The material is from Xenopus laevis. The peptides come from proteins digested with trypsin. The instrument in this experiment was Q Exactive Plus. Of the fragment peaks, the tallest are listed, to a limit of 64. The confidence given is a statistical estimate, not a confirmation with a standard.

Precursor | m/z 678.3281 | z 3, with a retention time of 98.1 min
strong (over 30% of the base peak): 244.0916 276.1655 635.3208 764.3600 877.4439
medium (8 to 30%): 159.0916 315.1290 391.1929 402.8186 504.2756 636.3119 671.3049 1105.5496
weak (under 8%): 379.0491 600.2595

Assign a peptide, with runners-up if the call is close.
1. DQLNEAWADLLEMIDTR	0.99

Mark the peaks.
y2 (276.1655) | y6 (764.3600) | b2 (244.0916) | y5 (635.3208) | y7 (877.4439) | imm. W (159.0916) | y3 (391.1929) | int NEA (315.1290) | y4 (504.2756) | y9 (1105.5496) | b6 (671.3049) | b5 (600.2595)

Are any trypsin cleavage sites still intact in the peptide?
No site was missed.

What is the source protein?
Spectrin beta chain (LOC108715130, A0A8J0V5P5), residues 1819 to 1835; number of other genes with the same peptide: 3.

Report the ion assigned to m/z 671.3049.
What appears at m/z 671.3049 is b6, namely the first 6 residues (DQLNEA), charge 1+.